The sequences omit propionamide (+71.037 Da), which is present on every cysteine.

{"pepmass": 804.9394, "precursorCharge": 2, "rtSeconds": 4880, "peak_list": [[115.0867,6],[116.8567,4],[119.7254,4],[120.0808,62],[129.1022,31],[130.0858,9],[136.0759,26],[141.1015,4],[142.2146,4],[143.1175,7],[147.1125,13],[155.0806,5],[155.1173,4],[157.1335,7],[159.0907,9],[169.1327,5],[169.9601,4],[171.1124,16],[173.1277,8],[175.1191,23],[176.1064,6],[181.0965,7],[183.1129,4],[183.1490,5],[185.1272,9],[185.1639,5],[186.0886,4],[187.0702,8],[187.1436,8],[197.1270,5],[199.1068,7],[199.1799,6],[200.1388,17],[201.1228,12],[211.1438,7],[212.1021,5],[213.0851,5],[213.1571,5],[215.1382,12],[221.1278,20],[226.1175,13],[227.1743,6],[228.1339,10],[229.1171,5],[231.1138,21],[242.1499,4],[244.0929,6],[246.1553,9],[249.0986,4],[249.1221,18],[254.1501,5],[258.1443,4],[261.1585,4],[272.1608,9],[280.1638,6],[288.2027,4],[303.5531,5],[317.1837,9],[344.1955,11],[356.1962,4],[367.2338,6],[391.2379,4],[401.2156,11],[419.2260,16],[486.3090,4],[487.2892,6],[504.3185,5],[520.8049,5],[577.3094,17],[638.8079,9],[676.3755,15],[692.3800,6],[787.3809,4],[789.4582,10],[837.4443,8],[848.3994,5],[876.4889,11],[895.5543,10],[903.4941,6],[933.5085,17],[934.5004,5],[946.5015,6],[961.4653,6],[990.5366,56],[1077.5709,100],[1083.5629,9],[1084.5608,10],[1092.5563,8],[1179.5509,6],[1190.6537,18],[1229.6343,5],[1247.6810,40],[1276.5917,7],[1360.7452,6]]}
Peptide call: FTLGLSGGSLVSMLAR
Probability: 0.99
Mods: none
Elemental formula: C71H121N19O21S
Calculated mass: 1607.8705 Da
Cleavages seen: 12 of 15
Protein: 6-phosphogluconolactonase (PGLS, Q2TBQ8)
Position in protein: 41-56
Measured neutral mass: 1607.864 Da
Stretches of unproven order: F1-T2, S12-L14
Peak annotations: 120.0808 -> F immonium | 143.1175 -> int. LG-CO | 157.1335 -> int. LA-CO | 171.1124 -> int. LG | 173.1277 -> int. LS-CO | 175.1191 -> y1+ | 183.1129 -> int. LS-H2O | 185.1272 -> int. LA | 185.1639 -> int. LV-CO | 187.1436 -> int. TL-CO | 197.1270 -> int. TL-H2O | 201.1228 -> int. LS | 213.1571 -> int. LV | 215.1382 -> int. TL | 221.1278 -> a2+ | 231.1138 -> b2-H2O+ | 246.1553 -> y2+ | 249.1221 -> b2+ | 254.1501 -> int. TLG-H2O | 258.1443 -> int. GLS | 272.1608 -> int. TLG | 344.1955 -> b3-H2O+ | 401.2156 -> b4-H2O+ | 419.2260 -> b4+ | 577.3094 -> y5+ | 676.3755 -> b7+ | 789.4582 -> y7+ | 876.4889 -> y8+ | 933.5085 -> b10+ | 990.5366 -> y10+ | 1077.5709 -> y11+ | 1190.6537 -> y12+ | 1247.6810 -> y13+ | 1360.7452 -> y14+

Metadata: Sample source (organism): Bos taurus. The sample: strain: German Holstein; material: kidney cortex and medulla; medium: total mixed ration, 15% crude protein. Digestion of the proteins employed trypsin. Analysis was carried out on Q Exactive HF.